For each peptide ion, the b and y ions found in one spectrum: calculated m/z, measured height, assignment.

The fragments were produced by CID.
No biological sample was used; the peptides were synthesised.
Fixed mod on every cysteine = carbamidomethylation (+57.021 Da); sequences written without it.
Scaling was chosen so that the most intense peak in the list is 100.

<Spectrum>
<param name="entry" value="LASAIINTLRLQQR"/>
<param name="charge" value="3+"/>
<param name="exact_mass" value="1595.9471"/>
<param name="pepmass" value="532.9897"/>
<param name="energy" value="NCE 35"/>
<mz_values>175.119 185.128 216.122 272.160 303.178 343.198 350.714 407.256 431.236 456.282 457.780 514.802 527.324 544.320 569.366 571.344 583.866 627.886 663.404 683.409 706.920 742.439 784.456 897.540 914.553 1053.641 1166.726</mz_values>
<intensity_values>1 8 1 2 1 2 1 1 1 4 2 12 20 1 1 19 1 23 9 1 100 13 1 1 1 1 1</intensity_values>
<label>"y1" "b2" "y3(2+)" "b3" "y2" "b4" "y5(2+)" "y6(2+)" "y3" "b5" "y7(2+)" "y8(2+)" "b10(2+)" "y4" "b6" "y9(2+)" "b11(2+)" "y10(2+)" "y11(2+)" "b7" "y12(2+)" "y13(2+)" "b8" "b9" "y7" "b10" "b11"</label>
</Spectrum>

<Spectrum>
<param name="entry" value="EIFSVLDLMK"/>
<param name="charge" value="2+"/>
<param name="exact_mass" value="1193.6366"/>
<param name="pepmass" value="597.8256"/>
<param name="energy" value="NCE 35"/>
<mz_values>243.134 278.153 310.178 390.202 391.237 403.228 476.762 506.264 533.304 576.303 619.348 689.387 718.417 804.414 805.449 917.498 952.517 1048.538 1065.601</mz_values>
<intensity_values>8 5 1 4 7 3 33 47 2 11 100 5 30 1 32 1 37 3 2</intensity_values>
<label>"b2" "y2" "y5(2+)" "b3" "y3" "y7(2+)" "y8(2+)" "y4" "y9(2+)" "b5" "y5" "b6" "y6" "b7" "y7" "b8" "y8" "b9" "y9"</label>
</Spectrum>

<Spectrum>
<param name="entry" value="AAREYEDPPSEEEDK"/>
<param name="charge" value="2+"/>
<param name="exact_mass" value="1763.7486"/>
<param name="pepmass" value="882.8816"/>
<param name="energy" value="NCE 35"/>
<mz_values>262.140 391.182 428.225 520.225 591.289 623.273 649.268 669.273 720.331 733.794 736.300 809.829 833.352 835.358 847.363 930.405 932.411 1029.464 1045.432 1116.496 1174.475 1245.538 1337.538 1374.581 1503.623 1618.650</mz_values>
<intensity_values>1 1 1 1 1 1 1 1 4 1 2 1 1 100 2 78 8 1 1 1 1 2 1 1 1 1</intensity_values>
<label>"y2" "y3" "b4" "y4" "b5" "b11(2+)" "y5" "y11(2+)" "b6" "y12(2+)" "y6" "b14(2+)" "y7" "b7" "y14(2+)" "y8" "b8" "b9" "y9" "b10" "y10" "b11" "y11" "b12" "b13" "b14"</label>
</Spectrum>

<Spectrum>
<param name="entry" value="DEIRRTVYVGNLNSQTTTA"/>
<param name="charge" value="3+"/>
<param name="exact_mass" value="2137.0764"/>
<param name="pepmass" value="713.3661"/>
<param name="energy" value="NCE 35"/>
<mz_values>245.077 292.150 335.685 358.161 386.209 393.198 435.743 514.262 517.275 521.257 566.809 595.320 608.289 652.341 670.363 722.332 765.905 771.411 809.421 835.416 870.479 873.450 923.974 947.511 974.498 1006.480 1025.022 1033.542 1105.548 1132.611 1189.632 1268.612 1468.728</mz_values>
<intensity_values>2 2 1 2 1 3 5 3 4 5 9 4 4 5 6 1 13 1 8 1 1 34 40 4 100 3 8 1 1 1 1 1 1</intensity_values>
<label>"b2" "y3" "b5(2+)" "b3" "b6(2+)" "y4" "b7(2+)" "b4" "b8(2+)" "y5" "b9(2+)" "b10(2+)" "y6" "b11(2+)" "b5" "y7" "b13(2+)" "b6" "b14(2+)" "y8" "b7" "b15(2+)" "b16(2+)" "y17(2+)" "b17(2+)" "y10" "b18(2+)" "b8" "y11" "b9" "b10" "y12" "y14"</label>
</Spectrum>

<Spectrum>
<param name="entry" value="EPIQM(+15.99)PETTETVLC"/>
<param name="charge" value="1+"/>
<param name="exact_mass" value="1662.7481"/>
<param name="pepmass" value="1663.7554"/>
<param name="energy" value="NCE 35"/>
<mz_values>615.281 621.291 712.333 722.339 823.387 841.376 942.424 952.429 1043.471 1049.482 1172.514 1196.517 1273.562 1324.576 1372.630 1437.660 1485.714 1534.713</mz_values>
<intensity_values>7 1 6 12 27 6 9 3 20 68 14 9 18 14 100 3 83 3</intensity_values>
<label>"b5" "y5" "b6" "y6" "y7" "b7" "b8" "y8" "b9" "y9" "b10" "y10" "b11" "y11" "b12" "y12" "b13" "y13"</label>
</Spectrum>

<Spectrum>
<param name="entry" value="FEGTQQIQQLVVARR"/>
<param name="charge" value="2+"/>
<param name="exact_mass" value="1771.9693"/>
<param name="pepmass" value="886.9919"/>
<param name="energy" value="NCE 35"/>
<mz_values>277.118 331.220 334.140 402.257 435.187 485.301 501.326 541.843 563.246 600.394 605.873 669.902 691.305 713.478 720.426 748.936 804.389 813.458 841.537 932.447 969.595 1060.506 1082.679 1173.590 1210.738 1272.658 1338.796 1371.727 1442.764 1496.866 1598.865</mz_values>
<intensity_values>1 1 1 1 1 2 1 1 1 1 2 2 1 1 3 100 3 4 2 1 3 1 1 2 1 1 1 1 1 1 8</intensity_values>
<label>"b2" "y2" "b3" "y3" "b4" "y8(2+)" "y4" "y9(2+)" "b5" "y5" "y10(2+)" "y11(2+)" "b6" "y6" "y12(2+)" "y13(2+)" "b7" "y14(2+)" "y7" "b8" "y8" "b9" "y9" "b10" "y10" "b11" "y11" "b12" "b13" "y13" "b14"</label>
</Spectrum>

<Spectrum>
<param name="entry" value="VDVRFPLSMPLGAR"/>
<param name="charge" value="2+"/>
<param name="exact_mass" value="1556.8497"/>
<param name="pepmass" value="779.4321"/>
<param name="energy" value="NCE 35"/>
<mz_values>246.156 303.178 314.171 366.197 414.242 416.262 422.739 470.272 471.265 513.314 523.279 544.800 571.805 617.341 622.850 628.347 644.355 692.376 714.393 729.898 731.387 827.477 844.471 914.509 941.524 1045.550 1088.592 1142.603 1244.693 1255.687 1312.708 1383.745</mz_values>
<intensity_values>1 2 2 2 3 2 1 19 13 29 3 9 5 14 24 5 28 6 10 15 34 9 11 9 100 25 85 3 2 8 2 13</intensity_values>
<label>"y2" "y3" "b3" "y7(2+)" "b7(2+)" "y4" "y8(2+)" "b4" "y9(2+)" "y5" "b9(2+)" "y10(2+)" "b10(2+)" "b5" "y11(2+)" "b11(2+)" "y6" "b13(2+)" "b6" "y13(2+)" "y7" "b7" "y8" "b8" "y9" "b9" "y10" "b10" "y11" "b11" "b12" "b13"</label>
</Spectrum>

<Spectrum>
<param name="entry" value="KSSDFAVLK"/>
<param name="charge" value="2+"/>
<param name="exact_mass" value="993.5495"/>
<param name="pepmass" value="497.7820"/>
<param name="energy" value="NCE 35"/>
<mz_values>147.113 209.600 216.134 260.197 303.166 318.653 359.265 368.187 390.219 418.193 424.729 430.302 565.262 577.371 636.299 692.398 735.367 779.430 848.451 866.462</mz_values>
<intensity_values>4 1 2 10 1 1 3 1 1 16 1 1 1 26 3 3 18 26 26 100</intensity_values>
<label>"y1" "b4(2+)" "b2" "y2" "b3" "b6(2+)" "y3" "b7(2+)" "y7(2+)" "b4" "b8(2+)" "y4" "b5" "y5" "b6" "y6" "b7" "y7" "b8" "y8"</label>
</Spectrum>

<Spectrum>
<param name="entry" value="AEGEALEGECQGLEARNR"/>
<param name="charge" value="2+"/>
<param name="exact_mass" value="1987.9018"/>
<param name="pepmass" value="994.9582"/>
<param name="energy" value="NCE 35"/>
<mz_values>289.162 387.151 445.263 458.188 516.300 552.272 571.272 616.794 645.304 645.343 700.315 709.826 758.427 766.368 815.448 866.408 894.918 907.902 943.507 959.440 1046.410 1103.537 1174.468 1231.490 1232.580 1289.602 1344.574 1418.644 1473.616 1531.728 1544.653 1602.765 1700.754 1814.797</mz_values>
<intensity_values>1 1 1 1 13 9 2 1 50 50 3 4 1 4 3 3 100 1 2 2 1 10 1 1 1 6 1 1 5 1 1 1 3 5</intensity_values>
<label>"y2" "b4" "y3" "b5" "y4" "y9(2+)" "b6" "y10(2+)" "y11(2+)" "y5" "b7" "y12(2+)" "y6" "y13(2+)" "y7" "y15(2+)" "y16(2+)" "b17(2+)" "y8" "y17(2+)" "b10" "y9" "b11" "b12" "y10" "y11" "b13" "y12" "b14" "y13" "b15" "y14" "b16" "b17"</label>
</Spectrum>